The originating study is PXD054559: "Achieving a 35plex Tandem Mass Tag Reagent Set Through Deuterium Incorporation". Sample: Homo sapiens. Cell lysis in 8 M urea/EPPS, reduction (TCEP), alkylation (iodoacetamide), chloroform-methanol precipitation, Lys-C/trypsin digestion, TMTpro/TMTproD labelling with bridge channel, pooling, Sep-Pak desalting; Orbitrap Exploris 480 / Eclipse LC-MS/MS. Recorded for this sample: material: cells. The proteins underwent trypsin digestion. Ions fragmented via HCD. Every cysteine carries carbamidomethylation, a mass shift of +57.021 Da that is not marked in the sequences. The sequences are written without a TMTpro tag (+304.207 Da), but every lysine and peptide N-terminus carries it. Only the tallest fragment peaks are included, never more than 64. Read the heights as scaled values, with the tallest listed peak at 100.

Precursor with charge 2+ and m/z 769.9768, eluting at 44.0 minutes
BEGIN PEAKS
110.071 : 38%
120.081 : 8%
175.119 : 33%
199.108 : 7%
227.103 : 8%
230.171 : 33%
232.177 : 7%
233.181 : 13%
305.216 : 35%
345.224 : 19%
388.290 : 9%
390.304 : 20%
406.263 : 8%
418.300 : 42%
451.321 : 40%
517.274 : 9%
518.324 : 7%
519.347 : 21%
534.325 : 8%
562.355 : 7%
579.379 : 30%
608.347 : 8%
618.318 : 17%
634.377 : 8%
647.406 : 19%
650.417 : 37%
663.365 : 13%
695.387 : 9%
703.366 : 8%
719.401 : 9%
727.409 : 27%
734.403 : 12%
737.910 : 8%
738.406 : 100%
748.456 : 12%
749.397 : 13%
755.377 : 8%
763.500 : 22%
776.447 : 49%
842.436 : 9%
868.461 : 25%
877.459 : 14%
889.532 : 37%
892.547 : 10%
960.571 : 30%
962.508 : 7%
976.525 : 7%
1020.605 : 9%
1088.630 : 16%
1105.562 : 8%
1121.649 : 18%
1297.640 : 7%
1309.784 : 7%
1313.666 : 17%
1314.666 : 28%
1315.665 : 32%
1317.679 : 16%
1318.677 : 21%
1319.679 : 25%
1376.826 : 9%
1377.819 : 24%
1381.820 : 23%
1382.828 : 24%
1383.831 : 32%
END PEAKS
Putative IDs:
  LTQELAQK: confident
Modifications: only the fixed ones | Chemical formula: C56[13C]14H121N13[15N]4O20 | Precursor error: +4.3 ppm | Intensity explained: 37% | Backbone bonds with an ion: 7 of 7 | From protein: Zinc finger CCCH domain-containing protein 7A (ZC3H7A, Q8IWR0) | Order not fixed by the main ion series: none
Labelled peaks: y1 451.321, y2 579.379, y3 650.417, y4 763.500, y5 892.547, y6 1020.605, y7 1121.649, b1 418.300, b2 519.347, b3 647.406, b4 776.447, b5 889.532, b6 960.571, b7 1088.630, y2-NH3 562.355, a1 390.304, a4 748.456, intact tag 305.216